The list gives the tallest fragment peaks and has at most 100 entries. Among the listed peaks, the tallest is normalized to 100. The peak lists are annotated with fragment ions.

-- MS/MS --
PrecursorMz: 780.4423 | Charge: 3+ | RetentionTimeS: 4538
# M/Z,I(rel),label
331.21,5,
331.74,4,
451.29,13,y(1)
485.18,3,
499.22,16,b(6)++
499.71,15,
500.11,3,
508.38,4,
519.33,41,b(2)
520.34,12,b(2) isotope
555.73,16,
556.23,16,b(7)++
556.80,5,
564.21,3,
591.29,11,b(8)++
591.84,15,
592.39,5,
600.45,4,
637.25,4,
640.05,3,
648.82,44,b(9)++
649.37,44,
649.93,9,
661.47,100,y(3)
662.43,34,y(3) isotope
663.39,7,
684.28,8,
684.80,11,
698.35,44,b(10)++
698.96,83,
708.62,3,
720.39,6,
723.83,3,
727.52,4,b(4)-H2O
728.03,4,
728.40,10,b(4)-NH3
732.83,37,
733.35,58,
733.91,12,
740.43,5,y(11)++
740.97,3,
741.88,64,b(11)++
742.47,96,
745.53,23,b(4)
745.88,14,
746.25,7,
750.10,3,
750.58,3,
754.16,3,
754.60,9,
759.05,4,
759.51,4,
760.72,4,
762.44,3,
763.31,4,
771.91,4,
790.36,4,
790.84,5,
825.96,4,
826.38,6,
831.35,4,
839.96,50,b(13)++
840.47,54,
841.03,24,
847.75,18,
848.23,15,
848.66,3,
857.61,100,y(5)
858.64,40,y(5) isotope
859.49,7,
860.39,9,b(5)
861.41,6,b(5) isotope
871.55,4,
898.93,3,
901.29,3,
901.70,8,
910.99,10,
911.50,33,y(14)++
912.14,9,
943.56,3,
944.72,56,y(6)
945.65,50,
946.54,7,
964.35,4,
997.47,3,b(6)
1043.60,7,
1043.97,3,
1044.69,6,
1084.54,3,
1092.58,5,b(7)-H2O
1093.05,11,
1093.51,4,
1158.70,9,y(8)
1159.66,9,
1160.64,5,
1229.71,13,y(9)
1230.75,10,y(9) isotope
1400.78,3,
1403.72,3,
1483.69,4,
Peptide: (+304.21)-VDPEDHIADVSPVPLK(+304.21)
Confidence in the match: near certain, 99%
Formula: C93[13C]14H173N21[15N]4O32; Calculated mass: 2338.3030 Da; Error: +0.9 ppm; Intensity explained: 48%; Cleavages seen: 11 of 15; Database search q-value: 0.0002; Protein match: glycogen phosphorylase (KY5_5584, A0A291QG66); Position in protein: 808-823; Protein's organism: Streptomyces formicae; Observed mass: 2338.305 Da

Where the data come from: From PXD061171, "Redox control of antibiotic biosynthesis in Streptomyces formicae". Organism of origin: Streptomyces formicae. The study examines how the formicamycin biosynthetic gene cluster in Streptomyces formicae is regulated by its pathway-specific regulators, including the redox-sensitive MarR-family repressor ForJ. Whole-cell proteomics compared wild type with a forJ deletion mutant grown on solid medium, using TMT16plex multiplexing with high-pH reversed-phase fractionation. Recorded for this sample: material: whole-cell biomass; medium: SFM agar; time: 5 days growth. enzyme=trypsin. Spectra were recorded on Orbitrap Eclipse using CID fragmentation. Fragment masses are of low resolution, good to about 0.5 m/z.